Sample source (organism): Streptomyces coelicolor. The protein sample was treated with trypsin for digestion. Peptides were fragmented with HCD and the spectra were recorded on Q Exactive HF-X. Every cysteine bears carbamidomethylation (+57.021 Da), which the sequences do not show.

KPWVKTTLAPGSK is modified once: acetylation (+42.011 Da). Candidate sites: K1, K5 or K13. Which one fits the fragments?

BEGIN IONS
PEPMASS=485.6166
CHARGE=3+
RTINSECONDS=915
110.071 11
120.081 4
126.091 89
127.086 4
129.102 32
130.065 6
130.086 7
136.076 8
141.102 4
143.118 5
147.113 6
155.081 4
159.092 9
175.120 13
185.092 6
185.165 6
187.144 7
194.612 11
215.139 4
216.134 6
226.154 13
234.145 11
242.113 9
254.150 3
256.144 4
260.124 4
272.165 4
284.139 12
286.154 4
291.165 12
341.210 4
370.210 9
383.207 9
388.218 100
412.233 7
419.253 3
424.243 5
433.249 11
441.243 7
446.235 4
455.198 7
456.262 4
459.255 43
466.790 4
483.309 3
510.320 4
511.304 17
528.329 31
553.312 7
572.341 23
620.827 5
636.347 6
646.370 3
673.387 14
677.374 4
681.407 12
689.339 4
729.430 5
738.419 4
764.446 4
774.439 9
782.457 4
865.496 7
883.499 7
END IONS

The site is K5: KPWVK[Acetyl]TTLAPGSK. It is K5, and not K1, that fits b2 at 226.154, b3 at 412.233 and b4 at 511.304. K5 accounts for y4 at 388.218, y5 at 459.255 and y6 at 572.341, which K13 cannot do.

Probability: 0.99
Ions assigned: 147.113 -> y1 | 234.145 -> y2 | 291.165 -> y3 | 388.218 -> y4 | 194.612 -> y4++ | 459.255 -> y5 | 572.341 -> y6 | 673.387 -> y7 | 774.439 -> y8 | 226.154 -> b2 | 412.233 -> b3 | 511.304 -> b4 | 681.407 -> b5 | 341.210 -> b5++ | 782.457 -> b6 | 883.499 -> b7 | 129.102 -> y1-H2O | 130.086 -> y1-NH3 | 216.134 -> y2-H2O | 370.210 -> y4-H2O | 441.243 -> y5-H2O | 764.446 -> b6-H2O | 865.496 -> b7-H2O | 433.249 -> b7-H2O++ | 483.309 -> a4 | 127.086 -> int(PG-CO) | 155.081 -> int(PG) | 187.144 -> int(TL-CO) | 215.139 -> int(TL) | 242.113 -> int(PGS) | 256.144 -> int(PW-CO) | 284.139 -> int(PW) | 286.154 -> int(WV) | 383.207 -> int(PWV) | 456.262 -> int(WVK[Acetyl]) | 553.312 -> int(PWVK[Acetyl]) | 126.091 -> imm(K(ac)-NH3) | 143.118 -> imm(K(ac)) | 159.092 -> imm(W)